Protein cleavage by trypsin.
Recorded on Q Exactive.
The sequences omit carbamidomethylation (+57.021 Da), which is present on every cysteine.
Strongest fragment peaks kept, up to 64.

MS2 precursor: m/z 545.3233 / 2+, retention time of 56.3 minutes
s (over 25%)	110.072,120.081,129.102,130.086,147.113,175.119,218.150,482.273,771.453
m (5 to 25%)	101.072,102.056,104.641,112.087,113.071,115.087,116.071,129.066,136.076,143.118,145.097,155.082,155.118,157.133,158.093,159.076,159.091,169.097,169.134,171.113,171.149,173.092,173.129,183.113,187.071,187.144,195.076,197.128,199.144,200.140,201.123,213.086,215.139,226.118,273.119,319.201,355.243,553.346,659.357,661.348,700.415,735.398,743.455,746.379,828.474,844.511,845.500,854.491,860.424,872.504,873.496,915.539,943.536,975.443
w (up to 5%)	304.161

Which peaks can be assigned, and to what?
147.113 y1 +K | 218.150 y2 +A | 319.201 y3 +T | 735.398 y7 | 199.144 b2 +VV | 355.243 b3 +R | 553.346 b5 +PT | 700.415 b6 +F | 771.453 b7 +A | 872.504 b8 +T | 943.536 b9 +A | 129.102 y1-H2O | 130.086 y1-NH3 | 200.140 y2-H2O | 201.123 y2-NH3 | 873.496 y8-H2O | 854.491 b8-H2O | 171.149 a2 | 743.455 a7 | 915.539 a9 | 112.087 imm. R-NH3 | 120.081 imm. F

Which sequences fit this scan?
VVRPTFATAK, high

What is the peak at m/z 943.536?
The signal at m/z 943.536 corresponds to b9, namely the first 9 residues (VVRPTFATA), charge 1+.

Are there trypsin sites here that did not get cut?
None present.

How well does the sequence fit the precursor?
With a calculated m/z of 545.3244, the error comes to -2.0 ppm.